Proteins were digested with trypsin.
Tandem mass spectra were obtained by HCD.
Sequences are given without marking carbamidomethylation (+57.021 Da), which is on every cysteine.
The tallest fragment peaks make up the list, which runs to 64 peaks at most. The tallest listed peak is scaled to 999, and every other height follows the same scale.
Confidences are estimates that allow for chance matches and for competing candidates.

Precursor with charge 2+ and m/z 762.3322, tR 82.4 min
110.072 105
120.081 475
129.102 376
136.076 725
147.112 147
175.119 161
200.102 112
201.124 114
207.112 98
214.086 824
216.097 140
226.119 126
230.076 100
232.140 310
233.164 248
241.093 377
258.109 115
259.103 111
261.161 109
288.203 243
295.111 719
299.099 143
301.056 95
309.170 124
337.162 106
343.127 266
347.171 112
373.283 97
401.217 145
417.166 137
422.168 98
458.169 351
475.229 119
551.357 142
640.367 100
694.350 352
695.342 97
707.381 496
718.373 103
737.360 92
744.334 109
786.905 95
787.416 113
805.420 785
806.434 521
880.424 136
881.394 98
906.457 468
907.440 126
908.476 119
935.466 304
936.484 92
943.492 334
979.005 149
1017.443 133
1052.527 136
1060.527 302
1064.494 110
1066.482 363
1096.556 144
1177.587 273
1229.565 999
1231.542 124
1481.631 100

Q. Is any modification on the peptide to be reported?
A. Yes, specifically oxidation on M2.

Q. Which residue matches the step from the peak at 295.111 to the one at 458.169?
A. Spacing 163.058 -> tyrosine (Y), residue mass 163.063.

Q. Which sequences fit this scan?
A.
1. FM[Oxidation]YCTPFTLDGR (fairly high)

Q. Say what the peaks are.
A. 175.12 [y(1)], 232.14 [y(2)], 347.17 [y(3)], 805.42 [y(7)], 906.46 [y(8)], 1066.48 [y(9)], 1229.57 [y(10)], 295.11 [b(2)], 458.17 [b(3)], 787.42 [y(7)-18], 120.08 [imm F], 136.08 [imm Y]

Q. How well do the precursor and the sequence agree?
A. The mass error is -5.7 ppm, as the calculated m/z is 762.3365.

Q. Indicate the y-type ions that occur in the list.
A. y1, y2, y3, y7, y8, y9 and y10.

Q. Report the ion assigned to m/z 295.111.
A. For m/z 295.111, the assignment is b(2): the first 2 residues (FM), charge 1+.